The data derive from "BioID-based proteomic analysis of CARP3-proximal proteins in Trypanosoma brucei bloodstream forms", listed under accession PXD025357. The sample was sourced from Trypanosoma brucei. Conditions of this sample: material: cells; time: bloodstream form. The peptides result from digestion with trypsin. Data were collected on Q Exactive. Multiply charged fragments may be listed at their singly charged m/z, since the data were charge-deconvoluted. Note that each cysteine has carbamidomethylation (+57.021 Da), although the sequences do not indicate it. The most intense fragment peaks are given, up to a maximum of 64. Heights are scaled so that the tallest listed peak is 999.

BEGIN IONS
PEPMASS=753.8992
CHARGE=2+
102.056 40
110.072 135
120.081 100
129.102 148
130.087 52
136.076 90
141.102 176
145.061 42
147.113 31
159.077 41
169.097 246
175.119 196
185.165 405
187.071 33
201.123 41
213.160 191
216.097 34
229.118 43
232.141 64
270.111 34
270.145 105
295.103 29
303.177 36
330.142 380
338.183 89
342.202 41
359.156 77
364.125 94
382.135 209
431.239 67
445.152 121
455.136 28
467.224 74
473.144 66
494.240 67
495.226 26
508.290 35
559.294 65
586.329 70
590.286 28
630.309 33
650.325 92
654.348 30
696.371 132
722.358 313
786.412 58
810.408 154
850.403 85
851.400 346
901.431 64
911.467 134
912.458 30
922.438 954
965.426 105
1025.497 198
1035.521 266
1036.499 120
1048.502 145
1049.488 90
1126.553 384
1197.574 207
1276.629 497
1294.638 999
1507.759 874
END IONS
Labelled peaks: 136.076 -> imm Y | 175.119 -> y1 | 185.165 -> a2 | 213.160 -> b2 | 270.145 -> internal PAT | 330.142 -> internal NTN | 338.183 -> y2 | 508.290 -> y4 | 590.286 -> y11-H2O^2+ | 696.371 -> y6 | 810.408 -> y7 | 911.467 -> y8 | 1025.497 -> y9 | 1126.553 -> y10 | 1197.574 -> y11 | 1276.629 -> y12-H2O | 1294.638 -> y12
Possible peptides:
#1 VLPATNTNSTAVYR: 99%
Modified residues: none | Precursor mass error: +0.0 ppm | Bonds covered: 10 of 13 | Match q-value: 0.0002 | Taxon: Trypanosoma brucei | Measured neutral mass: 1505.784 Da | Order not fixed by the main ion series: V1-L2, S9-T10, A11-V12